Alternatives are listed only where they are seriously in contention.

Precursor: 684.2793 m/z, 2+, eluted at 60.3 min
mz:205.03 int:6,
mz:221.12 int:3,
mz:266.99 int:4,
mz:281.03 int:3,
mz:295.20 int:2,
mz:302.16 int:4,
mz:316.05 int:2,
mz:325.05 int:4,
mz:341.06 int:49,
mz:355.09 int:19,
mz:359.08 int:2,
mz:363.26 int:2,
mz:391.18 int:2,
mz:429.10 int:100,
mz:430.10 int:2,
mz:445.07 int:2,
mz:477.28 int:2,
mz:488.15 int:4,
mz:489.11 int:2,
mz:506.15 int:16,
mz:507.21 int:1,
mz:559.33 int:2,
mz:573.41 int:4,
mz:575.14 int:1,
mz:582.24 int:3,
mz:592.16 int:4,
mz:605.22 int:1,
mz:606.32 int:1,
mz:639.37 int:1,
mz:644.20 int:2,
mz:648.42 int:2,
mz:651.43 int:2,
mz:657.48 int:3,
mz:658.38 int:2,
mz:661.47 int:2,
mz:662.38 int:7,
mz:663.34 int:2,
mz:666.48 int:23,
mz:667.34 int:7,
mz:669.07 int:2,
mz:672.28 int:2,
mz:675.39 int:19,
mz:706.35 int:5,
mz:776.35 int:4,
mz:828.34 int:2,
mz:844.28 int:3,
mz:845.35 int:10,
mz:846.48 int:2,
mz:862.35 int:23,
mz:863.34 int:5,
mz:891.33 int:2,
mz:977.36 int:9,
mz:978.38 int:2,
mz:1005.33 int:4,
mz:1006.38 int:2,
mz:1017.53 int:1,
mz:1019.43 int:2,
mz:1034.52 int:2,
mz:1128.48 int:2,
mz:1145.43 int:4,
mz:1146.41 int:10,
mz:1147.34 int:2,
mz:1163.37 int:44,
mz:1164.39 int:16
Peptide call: QYANDNGVDGEW, probability 99%
PTMs: none | Precursor mass error: +1.1 ppm | Cleavages seen: 8 of 11 | Protein match: Immunoglobulin G-binding protein G (spg, P06654) | Residues: 258-269 | Organism: Streptococcus sp. | Observed mass: 1366.544 Da | Cleavage: one end was not made by the enzyme
Assignments: 205.03 [y1 +W] | 391.18 [y3 +GE] | 506.15 [y4 +D] | 605.22 [y5 +V] | 662.38 [y6 +G] | 776.35 [y7 +N] | 1005.33 [y9 +ND] | 363.26 [b3 +QYA] | 592.16 [b5 +ND] | 706.35 [b6 +N] | 862.35 [b8 +GV] | 977.36 [b9 +D] | 1034.52 [b10 +G] | 1163.37 [b11 +E] | 488.15 [y4-H2O] | 575.14 [b5-NH3] | 844.28 [b8-H2O] | 845.35 [b8-NH3] | 1145.43 [b11-H2O] | 1146.41 [b11-NH3] | 675.39 [precursor-H2O(2+)] | 507.21 [y4 M+1] | 663.34 [y6 M+1] | 846.48 [b8-NH3 M+1] | 863.34 [b8 M+1] | 978.38 [b9 M+1] | 1147.34 [b11-NH3 M+1] | 1164.39 [b11 M+1]

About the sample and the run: The origin of the sample is Homo sapiens. Conditions of this sample: strain: HEK293; material: cells; genotype: overexpression of FZD6-GFP; treatment: WNT-5A conditioned medium; time: 30 min; medium: DMEM with L cell conditioned medium 1:4; extract: anti-GFP pull-down, TiO2 phosphopeptide enrichment. Proteolysis was carried out with trypsin. MS2 spectra: CID, acquired on LTQ Orbitrap Velos. The fragment scans are low resolution (about ±0.5 m/z).